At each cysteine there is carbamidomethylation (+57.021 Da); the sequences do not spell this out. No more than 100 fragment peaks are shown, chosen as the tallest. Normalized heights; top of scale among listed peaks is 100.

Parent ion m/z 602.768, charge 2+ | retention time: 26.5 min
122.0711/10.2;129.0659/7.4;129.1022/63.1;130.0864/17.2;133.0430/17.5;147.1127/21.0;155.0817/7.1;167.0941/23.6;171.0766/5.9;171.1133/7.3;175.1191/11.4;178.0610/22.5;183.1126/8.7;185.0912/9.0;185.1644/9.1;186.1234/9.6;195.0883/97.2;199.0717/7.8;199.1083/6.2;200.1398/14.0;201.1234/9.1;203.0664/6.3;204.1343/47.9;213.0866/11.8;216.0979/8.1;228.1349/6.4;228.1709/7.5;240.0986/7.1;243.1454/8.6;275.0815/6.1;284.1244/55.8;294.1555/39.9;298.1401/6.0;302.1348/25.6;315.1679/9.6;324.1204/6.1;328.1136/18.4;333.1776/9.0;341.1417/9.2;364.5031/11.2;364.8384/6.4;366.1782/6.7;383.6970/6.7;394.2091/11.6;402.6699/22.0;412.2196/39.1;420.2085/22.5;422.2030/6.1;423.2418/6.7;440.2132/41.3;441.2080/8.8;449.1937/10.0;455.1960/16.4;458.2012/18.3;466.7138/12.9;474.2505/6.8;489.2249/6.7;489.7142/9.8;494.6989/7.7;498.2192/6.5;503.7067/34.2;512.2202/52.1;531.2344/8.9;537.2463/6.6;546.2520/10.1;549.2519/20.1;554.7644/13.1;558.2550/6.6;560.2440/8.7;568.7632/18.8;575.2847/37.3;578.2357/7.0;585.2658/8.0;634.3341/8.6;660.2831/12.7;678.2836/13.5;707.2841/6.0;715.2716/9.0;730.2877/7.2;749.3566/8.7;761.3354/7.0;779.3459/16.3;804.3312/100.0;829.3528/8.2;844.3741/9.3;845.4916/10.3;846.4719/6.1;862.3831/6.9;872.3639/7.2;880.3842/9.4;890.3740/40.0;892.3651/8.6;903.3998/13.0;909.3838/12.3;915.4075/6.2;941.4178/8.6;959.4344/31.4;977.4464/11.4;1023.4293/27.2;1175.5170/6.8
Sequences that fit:
* DSVVPEENCR: 99%
Modified residues: only the fixed ones | Chemical formula: C47H77N15O20S | Theoretical neutral mass: 1203.5190 Da | Backbone bonds with an ion: 7 of 9 | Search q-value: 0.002
Marked peaks:
175.1191: y1
449.1937: y3
578.2357: y4
707.2841: y5
804.3312: y6
402.6699: y6++
903.3998: y7
203.0664: b2
302.1348: b3
284.1244: b3-H2O
133.0430: Imm-C(cam)

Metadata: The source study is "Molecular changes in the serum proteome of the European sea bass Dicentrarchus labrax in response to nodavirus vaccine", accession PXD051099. The sample was prepared from Dicentrarchus labrax. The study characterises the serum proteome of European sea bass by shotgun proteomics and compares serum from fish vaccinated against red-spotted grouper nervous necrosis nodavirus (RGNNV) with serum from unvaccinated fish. Experimental condition: material: blood serum. Digested with trypsin. Spectrometer: Orbitrap Exploris 480.